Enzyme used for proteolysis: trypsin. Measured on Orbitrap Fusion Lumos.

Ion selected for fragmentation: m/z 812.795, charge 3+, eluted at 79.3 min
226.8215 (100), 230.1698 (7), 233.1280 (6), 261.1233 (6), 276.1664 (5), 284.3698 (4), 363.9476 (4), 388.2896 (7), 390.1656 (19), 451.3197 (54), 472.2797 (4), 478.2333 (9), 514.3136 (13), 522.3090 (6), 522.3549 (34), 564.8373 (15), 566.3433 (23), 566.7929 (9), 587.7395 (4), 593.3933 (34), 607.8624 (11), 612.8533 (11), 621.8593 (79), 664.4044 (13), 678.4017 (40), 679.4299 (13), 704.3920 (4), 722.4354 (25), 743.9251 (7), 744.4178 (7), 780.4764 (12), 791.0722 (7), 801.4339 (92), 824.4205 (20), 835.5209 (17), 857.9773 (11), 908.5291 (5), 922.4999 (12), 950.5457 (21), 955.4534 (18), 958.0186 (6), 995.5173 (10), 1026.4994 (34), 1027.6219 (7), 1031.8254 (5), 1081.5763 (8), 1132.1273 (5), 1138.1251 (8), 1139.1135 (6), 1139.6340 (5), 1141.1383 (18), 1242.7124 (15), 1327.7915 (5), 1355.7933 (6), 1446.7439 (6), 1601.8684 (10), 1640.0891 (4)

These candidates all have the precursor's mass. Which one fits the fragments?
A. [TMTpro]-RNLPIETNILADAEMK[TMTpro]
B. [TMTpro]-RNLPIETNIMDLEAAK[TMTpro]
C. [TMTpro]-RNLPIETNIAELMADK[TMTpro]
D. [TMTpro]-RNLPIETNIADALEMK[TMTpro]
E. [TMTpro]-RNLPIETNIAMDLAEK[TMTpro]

The answer is B, [TMTpro]-RNLPIETNIMDLEAAK[TMTpro]. Looking at matched b and y ions, we get 9 for A, 19 for B, 10 for C, 9 for D and 9 for E.

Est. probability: 0.99
Ion assignments: {"451.3197": "y1", "514.3136": "b6++", "522.3549": "y2", "564.8373": "b7++", "593.3933": "y3", "612.8533": "b8-H2O++", "621.8593": "b8++", "678.4017": "b9++", "722.4354": "y4", "743.9251": "b10++", "801.4339": "b11++", "835.5209": "y5", "857.9773": "b12++", "922.4999": "b13++", "950.5457": "y6", "958.0186": "b14++", "1027.6219": "b6", "1242.7124": "b8", "1355.7933": "b9", "1601.8684": "b11"}
Apparently also in the isolation window: [TMTpro]-NGFSNMAPYELQTLDK[TMTpro] [z=3] - y2 566.3433, y3 679.4299, y4 780.4764, b5 824.4205, b7 1026.4994